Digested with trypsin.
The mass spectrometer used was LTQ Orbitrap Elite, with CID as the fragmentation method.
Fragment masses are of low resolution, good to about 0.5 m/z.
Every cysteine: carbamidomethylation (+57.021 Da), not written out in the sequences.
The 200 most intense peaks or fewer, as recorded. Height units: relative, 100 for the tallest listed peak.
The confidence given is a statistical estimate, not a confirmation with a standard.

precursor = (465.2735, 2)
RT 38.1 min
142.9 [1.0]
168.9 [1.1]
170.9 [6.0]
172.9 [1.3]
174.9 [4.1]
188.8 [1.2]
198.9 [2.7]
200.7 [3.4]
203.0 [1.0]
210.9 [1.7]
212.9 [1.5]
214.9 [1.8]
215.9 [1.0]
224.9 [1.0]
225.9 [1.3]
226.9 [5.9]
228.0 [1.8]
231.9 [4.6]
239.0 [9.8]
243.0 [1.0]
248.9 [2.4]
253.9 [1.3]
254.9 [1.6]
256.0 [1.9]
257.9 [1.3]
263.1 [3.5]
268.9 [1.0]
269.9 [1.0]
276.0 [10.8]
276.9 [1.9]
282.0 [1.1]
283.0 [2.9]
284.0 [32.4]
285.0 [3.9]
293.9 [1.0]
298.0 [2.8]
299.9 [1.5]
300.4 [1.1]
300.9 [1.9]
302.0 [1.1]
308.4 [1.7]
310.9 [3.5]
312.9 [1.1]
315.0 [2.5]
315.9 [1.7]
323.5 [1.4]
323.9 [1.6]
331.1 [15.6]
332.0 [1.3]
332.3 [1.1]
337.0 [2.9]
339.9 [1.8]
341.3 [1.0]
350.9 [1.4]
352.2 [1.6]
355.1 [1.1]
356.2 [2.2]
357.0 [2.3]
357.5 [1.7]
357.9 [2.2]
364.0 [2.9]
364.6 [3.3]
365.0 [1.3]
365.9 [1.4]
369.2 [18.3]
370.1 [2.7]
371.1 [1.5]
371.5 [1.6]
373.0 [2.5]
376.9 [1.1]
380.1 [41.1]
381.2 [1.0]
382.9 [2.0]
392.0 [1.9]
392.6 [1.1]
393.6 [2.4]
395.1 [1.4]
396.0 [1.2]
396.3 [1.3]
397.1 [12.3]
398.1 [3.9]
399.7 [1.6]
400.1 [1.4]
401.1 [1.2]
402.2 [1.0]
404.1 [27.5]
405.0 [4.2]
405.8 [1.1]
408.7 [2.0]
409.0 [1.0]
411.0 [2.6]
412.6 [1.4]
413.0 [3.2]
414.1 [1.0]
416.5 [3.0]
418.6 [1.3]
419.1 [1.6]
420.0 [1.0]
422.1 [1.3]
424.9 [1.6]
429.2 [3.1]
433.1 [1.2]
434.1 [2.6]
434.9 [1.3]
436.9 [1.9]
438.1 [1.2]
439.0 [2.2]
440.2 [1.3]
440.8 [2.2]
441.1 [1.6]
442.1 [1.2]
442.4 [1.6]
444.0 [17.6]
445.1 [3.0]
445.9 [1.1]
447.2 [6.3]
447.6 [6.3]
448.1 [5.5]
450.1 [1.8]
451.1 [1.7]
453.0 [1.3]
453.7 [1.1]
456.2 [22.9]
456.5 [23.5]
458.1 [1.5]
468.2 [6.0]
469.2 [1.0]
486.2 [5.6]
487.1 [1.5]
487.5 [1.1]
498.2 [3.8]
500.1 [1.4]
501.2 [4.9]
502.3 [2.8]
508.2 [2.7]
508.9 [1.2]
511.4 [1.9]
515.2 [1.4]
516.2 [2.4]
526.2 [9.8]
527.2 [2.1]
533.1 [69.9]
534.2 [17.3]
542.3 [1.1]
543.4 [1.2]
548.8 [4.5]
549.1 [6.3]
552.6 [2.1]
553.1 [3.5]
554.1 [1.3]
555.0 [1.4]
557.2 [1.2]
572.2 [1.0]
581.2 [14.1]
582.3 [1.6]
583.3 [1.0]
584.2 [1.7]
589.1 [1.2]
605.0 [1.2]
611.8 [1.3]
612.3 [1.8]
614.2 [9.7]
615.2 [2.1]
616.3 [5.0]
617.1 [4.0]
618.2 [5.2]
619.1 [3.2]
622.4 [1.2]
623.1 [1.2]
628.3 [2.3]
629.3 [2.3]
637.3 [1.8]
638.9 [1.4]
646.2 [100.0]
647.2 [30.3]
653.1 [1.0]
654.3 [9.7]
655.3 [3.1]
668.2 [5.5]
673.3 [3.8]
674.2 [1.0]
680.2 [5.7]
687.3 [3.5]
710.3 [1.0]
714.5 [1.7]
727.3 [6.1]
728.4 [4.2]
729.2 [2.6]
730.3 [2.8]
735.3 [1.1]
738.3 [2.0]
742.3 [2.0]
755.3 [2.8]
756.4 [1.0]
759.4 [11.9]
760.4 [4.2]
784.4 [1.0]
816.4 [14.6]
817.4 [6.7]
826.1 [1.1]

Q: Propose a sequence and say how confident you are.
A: LGILEQTR
Posterior probability: 0.99

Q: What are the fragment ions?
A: 170.9 is b2+ | 174.9 is y1+ | 276.0 is y2+ | 284.0 is b3+ | 369.2 is a4+ | 380.1 is y6++ | 397.1 is b4+ | 398.1 is b4+ 13C | 404.1 is y3+ | 405.0 is y3+ 13C | 456.2 is prec-H2O++ | 508.2 is b5-H2O+ | 526.2 is b5+ | 527.2 is b5+ 13C | 533.1 is y4+ | 534.2 is y4+ 13C | 628.3 is y5-H2O+ | 646.2 is y5+ | 647.2 is y5+ 13C | 654.3 is b6+ | 655.3 is b6+ 13C | 755.3 is b7+ | 756.4 is b7+ 13C | 759.4 is y6+ | 760.4 is y6+ 13C | 816.4 is y7+ | 817.4 is y7+ 13C

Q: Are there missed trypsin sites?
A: Zero missed sites.

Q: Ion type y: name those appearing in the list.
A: y1, y2, y3, y4, y5, y6 and y7.

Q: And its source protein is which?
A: Sulfate adenylyltransferase subunit 1 (cysN, A0AAX2QPR5, Rhizobium laguerreae), residues 145 to 152; the same sequence is also encoded elsewhere (other genes: 1).